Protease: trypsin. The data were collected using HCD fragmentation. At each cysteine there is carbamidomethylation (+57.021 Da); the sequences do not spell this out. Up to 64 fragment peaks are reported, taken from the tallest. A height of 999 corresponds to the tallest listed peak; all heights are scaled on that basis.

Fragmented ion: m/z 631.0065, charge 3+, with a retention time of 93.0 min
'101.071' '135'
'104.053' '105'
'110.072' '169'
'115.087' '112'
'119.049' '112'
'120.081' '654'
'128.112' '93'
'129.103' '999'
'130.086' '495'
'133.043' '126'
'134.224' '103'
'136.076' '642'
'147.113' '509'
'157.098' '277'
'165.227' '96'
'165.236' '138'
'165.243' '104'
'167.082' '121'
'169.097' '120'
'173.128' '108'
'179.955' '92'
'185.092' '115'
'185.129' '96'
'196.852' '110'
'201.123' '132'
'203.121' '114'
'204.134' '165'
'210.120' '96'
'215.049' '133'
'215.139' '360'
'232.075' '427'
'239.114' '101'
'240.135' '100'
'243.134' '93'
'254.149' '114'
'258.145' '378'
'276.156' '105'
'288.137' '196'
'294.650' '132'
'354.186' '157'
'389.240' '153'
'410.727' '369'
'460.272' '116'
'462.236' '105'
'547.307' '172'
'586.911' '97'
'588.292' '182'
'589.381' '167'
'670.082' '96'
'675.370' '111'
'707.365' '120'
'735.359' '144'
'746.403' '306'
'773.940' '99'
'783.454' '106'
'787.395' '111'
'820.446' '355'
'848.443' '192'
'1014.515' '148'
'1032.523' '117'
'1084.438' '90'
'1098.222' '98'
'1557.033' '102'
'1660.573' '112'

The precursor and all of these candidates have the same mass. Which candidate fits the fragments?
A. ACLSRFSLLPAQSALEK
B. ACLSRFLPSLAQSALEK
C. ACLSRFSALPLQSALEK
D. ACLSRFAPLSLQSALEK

Chosen: B (ACLSRFLPSLAQSALEK). Matching b and y ions: 12 for A, 14 for B, 11 for C and 11 for D.

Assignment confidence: 99%
Matched peaks: 101.071 imm(Q); 120.081 imm(F); 129.103 y1-H2O; 130.086 y1-NH3; 133.043 imm(C(cam)); 147.113 y1; 232.075 b2; 258.145 y2-H2O; 276.156 y2; 294.650 b5++; 389.240 y3; 460.272 y4; 547.307 y5; 588.292 b5; 675.370 y6; 707.365 b13-H2O++; 735.359 b6; 746.403 y7; 773.940 y14++; 820.446 a7; 848.443 b7; 1014.515 b9-H2O; 1032.523 b9